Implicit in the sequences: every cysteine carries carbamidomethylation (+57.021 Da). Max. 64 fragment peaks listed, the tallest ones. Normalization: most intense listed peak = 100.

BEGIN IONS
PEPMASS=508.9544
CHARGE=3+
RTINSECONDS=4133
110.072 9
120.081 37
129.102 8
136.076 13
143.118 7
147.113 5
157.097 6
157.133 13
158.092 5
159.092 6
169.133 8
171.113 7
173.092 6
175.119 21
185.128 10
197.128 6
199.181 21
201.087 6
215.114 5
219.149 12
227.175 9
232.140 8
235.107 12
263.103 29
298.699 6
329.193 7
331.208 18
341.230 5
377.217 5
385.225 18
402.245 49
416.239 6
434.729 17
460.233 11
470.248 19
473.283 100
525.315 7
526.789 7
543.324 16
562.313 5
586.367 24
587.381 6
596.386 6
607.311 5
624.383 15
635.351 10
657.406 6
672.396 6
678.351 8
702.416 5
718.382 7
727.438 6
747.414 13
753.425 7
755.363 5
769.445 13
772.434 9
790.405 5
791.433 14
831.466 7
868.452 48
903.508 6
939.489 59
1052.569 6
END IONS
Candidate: LARPSVEDALAAVGR (0.99)
PTMs: none
Chemical formula: C65H113N21O21
Monoisotopic mass: 1523.8420 Da
Precursor mass error: -0.4 ppm
Intensity explained: 58%
Backbone bonds with an ion: 12 of 14
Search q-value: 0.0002
Protein: GTP pyrophosphokinase rsh (EHO51_11535, A0A3G8M5R5)
Measured neutral mass: 1523.841 Da
Order not shown by the fragments: L1-A2, P4-S5
Identified fragments: 129.102 is int(VG-CO), 143.118 is int(AV-CO), 157.097 is int(VG), 157.133 is a2, 158.092 is y1-NH3, 171.113 is int(AV), 175.119 is y1, 185.128 is b2, 215.114 is y2-NH3, 232.140 is y2, 331.208 is y3, 341.230 is b3, 377.217 is b7 2+, 402.245 is y4, 434.729 is b8 2+, 470.248 is b9 2+, 473.283 is y5, 525.315 is b5, 526.789 is b10 2+, 562.313 is b11 2+, 586.367 is y6, 596.386 is a6, 624.383 is b6, 657.406 is y7, 753.425 is b7, 772.434 is y8, 868.452 is b8, 939.489 is b9, 1052.569 is b10

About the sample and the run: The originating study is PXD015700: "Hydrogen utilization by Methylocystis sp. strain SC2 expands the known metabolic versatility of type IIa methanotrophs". The specimen is from Methylocystis hydrogenophila. Conditions of this sample: strain: SC2; material: cells. The peptides come from proteins digested with trypsin. Acquired on Q Exactive.